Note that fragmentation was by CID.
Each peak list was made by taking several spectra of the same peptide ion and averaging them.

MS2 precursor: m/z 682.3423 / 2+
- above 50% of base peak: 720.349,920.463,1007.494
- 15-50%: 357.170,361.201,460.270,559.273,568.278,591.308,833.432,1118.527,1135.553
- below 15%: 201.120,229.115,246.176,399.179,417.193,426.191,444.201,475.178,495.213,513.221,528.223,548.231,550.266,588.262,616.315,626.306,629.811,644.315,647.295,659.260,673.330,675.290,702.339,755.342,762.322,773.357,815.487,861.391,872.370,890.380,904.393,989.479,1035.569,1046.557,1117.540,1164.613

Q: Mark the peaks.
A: y2 = 246.176 | y3 = 361.201 | y4 = 460.270 | y5 = 591.308 | y6 = 720.349 | y7 = 833.432 | y8 = 920.463 | y9 = 1007.494 | y10 = 1135.553 | y10^2 = 568.278 | b2 = 229.115 | b3 = 357.170 | b4 = 444.201 | b6 = 644.315 | b7 = 773.357 | b8 = 904.393 | y6-H2O = 702.339 | y9-H2O = 989.479 | y10-H2O = 1117.540 | y10-H2O^2 = 559.273 | b4-H2O = 426.191 | b5-H2O = 513.221 | b6-H2O = 626.306 | b7-H2O = 755.342 | a2 = 201.120 | a6 = 616.315 | precursor-H2O^2 = 673.330 | internal SSLE = 417.193 | internal EMVD = 475.178

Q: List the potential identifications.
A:
* DLQSSLEMVDVK: 0.99